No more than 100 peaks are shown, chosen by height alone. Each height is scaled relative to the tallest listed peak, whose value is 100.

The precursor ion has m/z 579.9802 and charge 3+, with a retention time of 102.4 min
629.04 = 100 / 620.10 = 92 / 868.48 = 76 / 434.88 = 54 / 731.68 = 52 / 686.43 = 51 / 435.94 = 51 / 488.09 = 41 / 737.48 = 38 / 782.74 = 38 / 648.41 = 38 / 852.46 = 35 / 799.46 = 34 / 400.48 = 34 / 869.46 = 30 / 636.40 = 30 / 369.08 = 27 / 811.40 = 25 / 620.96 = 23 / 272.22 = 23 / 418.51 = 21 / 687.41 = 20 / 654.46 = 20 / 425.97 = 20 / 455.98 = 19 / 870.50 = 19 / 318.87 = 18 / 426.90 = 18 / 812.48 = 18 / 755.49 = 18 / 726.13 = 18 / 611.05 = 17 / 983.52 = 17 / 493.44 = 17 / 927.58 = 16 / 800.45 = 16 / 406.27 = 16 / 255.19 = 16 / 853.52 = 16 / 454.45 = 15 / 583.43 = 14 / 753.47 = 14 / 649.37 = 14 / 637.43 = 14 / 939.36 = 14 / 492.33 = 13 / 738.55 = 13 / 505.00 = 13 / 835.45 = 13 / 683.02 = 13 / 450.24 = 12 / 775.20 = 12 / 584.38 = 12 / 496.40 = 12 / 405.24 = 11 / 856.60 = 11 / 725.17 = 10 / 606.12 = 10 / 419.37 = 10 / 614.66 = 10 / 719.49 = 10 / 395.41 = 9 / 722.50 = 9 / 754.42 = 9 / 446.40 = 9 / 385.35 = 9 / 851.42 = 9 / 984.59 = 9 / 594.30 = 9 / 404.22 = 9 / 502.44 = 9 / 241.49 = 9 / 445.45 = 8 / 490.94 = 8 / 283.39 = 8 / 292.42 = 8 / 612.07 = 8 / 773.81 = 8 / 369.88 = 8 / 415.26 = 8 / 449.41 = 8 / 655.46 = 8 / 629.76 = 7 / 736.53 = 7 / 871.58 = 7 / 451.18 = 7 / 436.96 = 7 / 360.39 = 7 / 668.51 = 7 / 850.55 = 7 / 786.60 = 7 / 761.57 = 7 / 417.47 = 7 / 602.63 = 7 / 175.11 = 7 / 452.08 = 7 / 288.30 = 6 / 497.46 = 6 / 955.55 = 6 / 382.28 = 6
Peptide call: GNSPHFLVMTATPIPR
Probability correct: 90%
Chemical formula: C78H124N22O21S
Monoisotopic mass: 1736.9032 Da
Precursor error: +8.9 ppm
Share of listed intensity explained: 21%
Bond coverage: 9 of 15
Residues the ladder does not order: G1-L7
What each peak is: {"175.11": "y1", "255.19": "y2-NH3", "272.22": "y2", "385.35": "y3", "492.33": "b9++", "493.44": "y9++ or b5", "583.43": "y5", "629.04": "b12++", "654.46": "y6", "655.46": "y6 iso1", "668.51": "b13-H2O++", "736.53": "b7-NH3", "753.47": "b7", "755.49": "y7", "782.74": "b15++", "852.46": "b8", "853.52": "b8 iso1", "983.52": "b9", "984.59": "b9 iso1"}

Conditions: Enzyme used for proteolysis: trypsin. The fragmentation method was CID. The fragment scans are low resolution (about ±0.5 m/z).